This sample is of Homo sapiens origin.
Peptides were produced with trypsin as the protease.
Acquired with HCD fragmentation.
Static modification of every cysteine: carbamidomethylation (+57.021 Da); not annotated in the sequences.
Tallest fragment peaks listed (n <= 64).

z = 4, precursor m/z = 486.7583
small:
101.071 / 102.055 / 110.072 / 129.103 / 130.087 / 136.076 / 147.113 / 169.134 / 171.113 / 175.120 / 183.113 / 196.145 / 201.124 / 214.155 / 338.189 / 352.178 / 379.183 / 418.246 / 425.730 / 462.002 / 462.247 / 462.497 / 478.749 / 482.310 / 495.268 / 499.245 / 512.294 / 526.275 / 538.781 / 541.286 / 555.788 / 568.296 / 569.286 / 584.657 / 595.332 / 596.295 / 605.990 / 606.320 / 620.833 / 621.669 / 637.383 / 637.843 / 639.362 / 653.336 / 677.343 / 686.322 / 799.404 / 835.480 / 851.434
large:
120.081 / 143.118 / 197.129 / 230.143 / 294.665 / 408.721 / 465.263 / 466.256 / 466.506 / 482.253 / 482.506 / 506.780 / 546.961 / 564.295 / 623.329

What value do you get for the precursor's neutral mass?
The calculation (m/z − 1.00728) × 4 returns 1943.004 Da.

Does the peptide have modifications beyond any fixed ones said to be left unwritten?
Yes, it bears oxidation on M8.

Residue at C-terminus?
R, arginine.

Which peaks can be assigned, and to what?
175.120 → y1
230.143 → y3²⁺
294.665 → y4²⁺
352.178 → y5²⁺
408.721 → y6²⁺
465.263 → y7²⁺
538.781 → y8²⁺
596.295 → y9²⁺
568.296 → y13³⁺
605.990 → y14³⁺
512.294 → b4
686.322 → y5-NH3
799.404 → y6-NH3
506.780 → y8-CH4SO²⁺
564.295 → y9-CH4SO²⁺
495.268 → b4-NH3
623.329 → b5-NH3
851.434 → b7-NH3
425.730 → b7-H2O²⁺
499.245 → b8-H2O²⁺
555.788 → b9-H2O²⁺
101.071 → a1
214.155 → a2
482.253 → parent-H2O⁴⁺
482.506 → parent-NH3⁴⁺
102.055 → immonium E
606.320 → y14³⁺ isotope

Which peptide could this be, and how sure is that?
QLNRQLDM[Oxidation]ILDEQRR
P(correct): 99%
Alternatives: nothing close

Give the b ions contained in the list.
b4.

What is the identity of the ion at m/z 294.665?
Assignment for m/z 294.665: y4²⁺, i.e. the last 4 residues (EQRR), charge 2+.

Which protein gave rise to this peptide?
Protein ERGIC-53 (LMAN1, P49257), residues 347 to 361.

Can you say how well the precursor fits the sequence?
Theoretical m/z 486.7574; mass error +1.7 ppm.